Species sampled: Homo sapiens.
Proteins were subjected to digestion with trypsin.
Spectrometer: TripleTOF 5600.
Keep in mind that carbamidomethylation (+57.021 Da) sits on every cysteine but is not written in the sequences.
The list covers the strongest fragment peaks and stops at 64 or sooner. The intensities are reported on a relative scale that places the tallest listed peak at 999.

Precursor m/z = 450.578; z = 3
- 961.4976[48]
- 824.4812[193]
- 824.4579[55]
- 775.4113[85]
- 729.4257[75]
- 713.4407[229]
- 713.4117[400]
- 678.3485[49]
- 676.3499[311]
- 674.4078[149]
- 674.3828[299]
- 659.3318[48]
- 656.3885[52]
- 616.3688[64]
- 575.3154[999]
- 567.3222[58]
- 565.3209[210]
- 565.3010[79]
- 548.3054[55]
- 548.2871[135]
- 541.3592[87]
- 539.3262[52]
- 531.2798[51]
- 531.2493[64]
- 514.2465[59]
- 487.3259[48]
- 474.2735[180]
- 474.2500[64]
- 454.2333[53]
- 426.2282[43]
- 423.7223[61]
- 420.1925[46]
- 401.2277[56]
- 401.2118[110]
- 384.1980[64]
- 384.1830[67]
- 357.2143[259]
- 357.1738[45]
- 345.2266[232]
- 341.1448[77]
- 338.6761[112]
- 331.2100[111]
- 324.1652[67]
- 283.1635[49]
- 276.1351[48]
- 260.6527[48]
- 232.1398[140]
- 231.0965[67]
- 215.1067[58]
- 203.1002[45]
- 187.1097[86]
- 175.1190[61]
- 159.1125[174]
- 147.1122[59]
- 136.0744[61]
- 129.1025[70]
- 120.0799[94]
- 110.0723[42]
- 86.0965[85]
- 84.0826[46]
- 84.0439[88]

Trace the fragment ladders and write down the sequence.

The precursor at m/z 450.578, charge 3+, has a neutral mass of 1348.712 Da.

y ladder as read from the C-terminus, with water plus a proton (19.018) as the base:
y1 175.1190: +156.1012 = R
y2 232.1398: +57.0208 = G
y3 345.2266: +113.0868 = L/I
y4 474.2735: +129.0469 = E
y5 575.3154: +101.0419 = T
y6 674.3828: +99.0674 = V
Interval from the last y ion to the full peptide (MH+): 675.34 = unidentified residues

The b series goes from the N-terminus, and its starting value is a proton (1.007):
b ion 401.2118: +400.2045 = unidentified residues
b ion 548.2871: +147.0753 = F
b ion 676.3499: +128.0628 = Q
b ion 775.4113: +99.0614 = V

Reading, N- to C-terminus: <400.2045>FQVTELGR (unresolved stretches are given as masses). Any L could be I.

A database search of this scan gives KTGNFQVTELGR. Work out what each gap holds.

400.2045: KTGN, 400.207 by calculation
Peptide mass: 1348.710 Da (calculated).

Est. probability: 99%
Matched peaks:
m/z 175.1190: y1
m/z 232.1398: y2
m/z 345.2266: y3
m/z 474.2735: y4
m/z 575.3154: y5
m/z 674.3828: y6
m/z 401.2118: b4
m/z 548.2871: b5
m/z 676.3499: b6
m/z 338.6761: b6^2
m/z 775.4113: b7
m/z 384.1830: b4-17
m/z 531.2493: b5-17
m/z 231.0965: internal TE
m/z 276.1351: internal FQ
m/z 84.0439: imm. E-18
m/z 86.0965: imm. L/I
m/z 120.0799: imm. F